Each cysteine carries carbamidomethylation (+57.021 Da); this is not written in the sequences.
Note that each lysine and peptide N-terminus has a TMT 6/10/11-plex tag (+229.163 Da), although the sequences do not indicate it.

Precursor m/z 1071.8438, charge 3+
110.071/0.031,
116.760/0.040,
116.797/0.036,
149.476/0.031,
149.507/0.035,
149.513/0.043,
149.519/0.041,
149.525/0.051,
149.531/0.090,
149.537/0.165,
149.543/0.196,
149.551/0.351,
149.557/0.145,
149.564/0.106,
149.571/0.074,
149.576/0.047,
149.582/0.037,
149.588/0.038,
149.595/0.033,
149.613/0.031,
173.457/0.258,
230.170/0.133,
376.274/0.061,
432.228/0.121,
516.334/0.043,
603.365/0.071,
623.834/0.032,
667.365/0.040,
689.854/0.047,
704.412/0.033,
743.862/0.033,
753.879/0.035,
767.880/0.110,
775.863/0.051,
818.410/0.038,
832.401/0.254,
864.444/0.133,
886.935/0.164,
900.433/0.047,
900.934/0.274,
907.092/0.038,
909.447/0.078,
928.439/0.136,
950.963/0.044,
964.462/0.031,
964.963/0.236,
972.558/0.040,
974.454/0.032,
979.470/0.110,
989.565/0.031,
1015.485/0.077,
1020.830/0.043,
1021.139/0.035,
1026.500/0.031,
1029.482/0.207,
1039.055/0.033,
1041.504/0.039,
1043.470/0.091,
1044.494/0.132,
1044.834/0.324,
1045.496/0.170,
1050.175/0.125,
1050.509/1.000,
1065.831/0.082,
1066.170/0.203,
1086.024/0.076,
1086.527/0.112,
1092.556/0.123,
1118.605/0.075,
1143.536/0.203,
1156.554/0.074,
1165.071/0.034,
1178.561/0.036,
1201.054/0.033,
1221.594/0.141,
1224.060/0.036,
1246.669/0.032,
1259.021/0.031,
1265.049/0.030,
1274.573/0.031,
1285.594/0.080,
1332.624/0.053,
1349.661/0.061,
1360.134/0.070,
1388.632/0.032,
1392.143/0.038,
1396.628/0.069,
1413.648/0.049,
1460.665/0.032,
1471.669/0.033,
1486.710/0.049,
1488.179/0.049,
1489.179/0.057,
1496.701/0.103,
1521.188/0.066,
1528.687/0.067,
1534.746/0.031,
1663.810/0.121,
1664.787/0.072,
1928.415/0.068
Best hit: SDKAEEQCQEHQELDCTSGM(+15.99)K
Match confidence: 99%
Mods: oxidation on M20 | Formula: C121[13C]12H216N33[15N]3O49S3 | Calculated mass: 3212.4993 Da | Cleavages seen: 13 of 20 | Source protein: A-kinase anchor protein 4 (AKAP4, Q5JQC9) | Protein positions: 670-690 | Protein's organism: Homo sapiens | Neutral mass: 3212.510 Da
Marked peaks: 1050.509 is p-CH4SO 3+; 900.934 is b11 2+; 832.401 is b10 2+; 964.963 is b12 2+; 1029.482 is b13 2+; 1066.170 is p-NH3 3+; 1143.536 is b15 2+; 1221.594 is y9-CH4SO; 928.439 is y6; 230.170 is whole tag; 864.444 is y6-CH4SO; 1092.556 is y8-CH4SO; 1663.810 is b10; 432.228 is b2; 1086.527 is b14 2+ isotope; 979.470 is y7-CH4SO; 767.880 is b9 2+; 1043.470 is y7; 1065.831 is p-H2O 3+; 1285.594 is y9; 1086.024 is b14 2+; 1118.605 is b6; 1156.554 is y8; 603.365 is y4-CH4SO; 1396.628 is y10-NH3; 1349.661 is y10-CH4SO; 376.274 is y1; 775.863 is y11 2+; 1413.648 is y10; 1486.710 is y11-CH4SO; 516.334 is y3-CH4SO; 667.365 is y4; 743.862 is y11-CH4SO 2+; 704.412 is y5-CH4SO; 623.834 is b7 2+; 1246.669 is b7; 989.565 is b5; 110.071 is H immonium; 1534.746 is b9

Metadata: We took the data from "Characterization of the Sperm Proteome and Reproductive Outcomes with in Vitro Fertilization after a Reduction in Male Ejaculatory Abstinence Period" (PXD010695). In terms of species, the sample is from Homo sapiens. Sample details: material: sperm from semen; clinical group: normal. Enzymatic digestion was performed using trypsin. Precursors were fragmented using HCD; instrument: Orbitrap Fusion.